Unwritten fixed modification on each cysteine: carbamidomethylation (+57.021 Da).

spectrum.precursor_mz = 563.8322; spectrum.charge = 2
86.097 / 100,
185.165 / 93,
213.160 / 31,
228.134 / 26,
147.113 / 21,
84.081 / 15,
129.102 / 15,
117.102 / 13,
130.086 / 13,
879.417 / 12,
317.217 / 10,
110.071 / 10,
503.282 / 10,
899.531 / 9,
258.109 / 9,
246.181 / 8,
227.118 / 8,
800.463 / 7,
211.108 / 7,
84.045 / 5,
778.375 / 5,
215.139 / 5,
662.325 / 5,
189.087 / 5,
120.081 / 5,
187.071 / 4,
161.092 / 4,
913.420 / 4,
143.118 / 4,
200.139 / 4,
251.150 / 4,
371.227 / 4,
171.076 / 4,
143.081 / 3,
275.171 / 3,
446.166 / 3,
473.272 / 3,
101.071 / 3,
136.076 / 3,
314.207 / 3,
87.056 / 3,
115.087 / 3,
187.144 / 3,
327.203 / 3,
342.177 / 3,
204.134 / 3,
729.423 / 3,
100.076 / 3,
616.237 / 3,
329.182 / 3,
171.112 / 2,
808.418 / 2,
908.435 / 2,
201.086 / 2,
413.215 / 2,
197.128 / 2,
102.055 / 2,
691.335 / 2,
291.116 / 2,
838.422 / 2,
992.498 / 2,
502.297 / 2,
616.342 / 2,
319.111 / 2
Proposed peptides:
* VQVALNNIAGK, probability 0.99
Modified residues: none
Elemental formula: C49H87N15O15
Calculated monoisotopic mass: 1125.6506 Da
Mass error: -0.7 ppm
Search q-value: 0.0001
Precursor neutral mass: 1125.650 Da
Order not shown by the fragments: V1-Q2, N7-I8
Peak assignments: 84.045 Q-NH3 immonium; 84.081 K-NH3 immonium; 86.097 L/I immonium; 87.056 N immonium; 101.071 Q immonium; 129.102 y1-H2O; 130.086 y1-NH3; 147.113 y1; 200.139 a2; 204.134 y2; 211.108 b2-NH3; 228.134 b2; 275.171 y3; 327.203 b3; 342.177 int(LNN); 371.227 y4-NH3; 413.215 int(ALNN); 502.297 y5; 616.342 y6; 729.423 y7; 800.463 y8; 899.531 y9

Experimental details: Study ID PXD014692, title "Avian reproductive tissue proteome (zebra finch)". Species sampled: Taeniopygia guttata. Recorded for this sample: run type: fraction series; extract: RIPA buffer protein extract, SDS-PAGE in-gel tryptic digest. Peptides were produced with trypsin as the protease. Which instrument and fragmentation? Q Exactive and HCD.